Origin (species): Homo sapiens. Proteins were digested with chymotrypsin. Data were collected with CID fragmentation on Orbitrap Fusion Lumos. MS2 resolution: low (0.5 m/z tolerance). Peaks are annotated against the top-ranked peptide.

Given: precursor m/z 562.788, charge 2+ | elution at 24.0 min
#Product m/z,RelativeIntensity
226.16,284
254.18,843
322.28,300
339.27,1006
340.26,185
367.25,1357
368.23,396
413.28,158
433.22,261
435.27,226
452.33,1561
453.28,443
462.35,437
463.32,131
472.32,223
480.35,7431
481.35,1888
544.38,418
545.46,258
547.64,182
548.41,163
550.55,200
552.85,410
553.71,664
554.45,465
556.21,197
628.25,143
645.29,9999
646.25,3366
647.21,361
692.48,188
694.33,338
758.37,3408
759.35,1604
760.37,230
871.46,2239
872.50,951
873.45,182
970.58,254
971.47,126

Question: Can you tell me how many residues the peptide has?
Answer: Its length is 10 residues.

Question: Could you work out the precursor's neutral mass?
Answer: The expression (m/z − 1.00728) × 2 evaluates to 1123.561 Da.

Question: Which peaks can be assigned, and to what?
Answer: 433.22 -> y3 +NHY, 645.29 -> y5 +PD, 758.37 -> y6 +L, 871.46 -> y7 +L, 970.58 -> y8 +V, 254.18 -> b3 +GPV, 367.25 -> b4 +L, 480.35 -> b5 +L, 692.48 -> b7 +PD, 472.32 -> b9++ +NH, 462.35 -> b5-H2O, 226.16 -> a3, 339.27 -> a4, 452.33 -> a5, 368.23 -> b4 iso1, 481.35 -> b5 iso1, 646.25 -> y5 iso1, 759.35 -> y6 iso1, 872.50 -> y7 iso1, 971.47 -> y8 iso1

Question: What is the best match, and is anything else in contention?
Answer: GPVLLPDNHY (very strong)

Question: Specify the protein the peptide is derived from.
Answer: Green fluorescent protein (GFP, P42212, Aequorea victoria), residues 191 to 200.